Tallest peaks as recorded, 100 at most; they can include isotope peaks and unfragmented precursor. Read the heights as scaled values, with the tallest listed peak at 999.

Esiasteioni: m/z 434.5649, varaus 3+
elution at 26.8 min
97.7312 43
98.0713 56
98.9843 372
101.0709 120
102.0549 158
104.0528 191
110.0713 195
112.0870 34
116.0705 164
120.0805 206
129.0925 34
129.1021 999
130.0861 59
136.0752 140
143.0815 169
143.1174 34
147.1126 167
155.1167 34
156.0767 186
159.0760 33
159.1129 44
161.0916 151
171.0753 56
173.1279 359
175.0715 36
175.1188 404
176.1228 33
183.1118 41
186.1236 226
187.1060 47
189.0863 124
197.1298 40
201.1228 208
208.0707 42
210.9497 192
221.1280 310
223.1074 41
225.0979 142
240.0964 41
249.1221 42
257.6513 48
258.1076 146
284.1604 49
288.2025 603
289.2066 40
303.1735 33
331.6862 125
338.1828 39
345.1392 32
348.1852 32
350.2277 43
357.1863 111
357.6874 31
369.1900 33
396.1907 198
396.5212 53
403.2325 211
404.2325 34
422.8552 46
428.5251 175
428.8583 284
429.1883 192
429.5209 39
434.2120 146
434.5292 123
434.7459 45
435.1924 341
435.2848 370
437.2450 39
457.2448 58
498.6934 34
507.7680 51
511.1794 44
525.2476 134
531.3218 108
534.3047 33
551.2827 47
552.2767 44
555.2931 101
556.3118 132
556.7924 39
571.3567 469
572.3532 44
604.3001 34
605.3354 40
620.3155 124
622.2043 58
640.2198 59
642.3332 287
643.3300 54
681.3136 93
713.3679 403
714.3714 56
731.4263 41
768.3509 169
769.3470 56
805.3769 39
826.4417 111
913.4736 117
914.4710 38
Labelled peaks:
y1 +R	175.1188
y5	555.2931
y6 +S	642.3332
y7 +A	713.3679
y7²⁺	357.1863
y8 +L	826.4417
y9 +S	913.4736
y9²⁺	457.2448
y10²⁺ +T	507.7680
y11²⁺ +S	551.2827
b2 +LS	201.1228
y7-H2O²⁺	348.1852
b2-H2O	183.1118
a2	173.1279
H immonium	110.0713
R-NH3 immonium	112.0870
y1 13C	176.1228
y7²⁺ 13C	357.6874
y7 13C	714.3714
y9 13C	914.4710
Peptide: LSSTSLASGHSVR
Confidence: 99%
Formula: C53H92N18O20
Calculated monoisotopic mass: 1300.6735 Da
Precursor mass error: -0.5 ppm
Backbone bonds with an ion: 8 of 12
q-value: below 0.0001
Protein match: Serine/threonine-protein kinase D2 (PRKD2, Q9BZL6)
Position in protein: 196-208
Species: Homo sapiens
Order not shown by the fragments: L1-S2, G9-V12

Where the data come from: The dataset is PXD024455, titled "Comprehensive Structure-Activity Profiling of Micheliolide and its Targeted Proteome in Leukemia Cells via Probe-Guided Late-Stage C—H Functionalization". The origin of the sample is Homo sapiens. Conditions of this sample: strain: M9-ENL1; material: cell lysate; extract: neutravidin pull-down with biotinylated micheliolide probe. Peptides were generated by digestion with trypsin. Precursors were fragmented using HCD; instrument: Q Exactive Plus.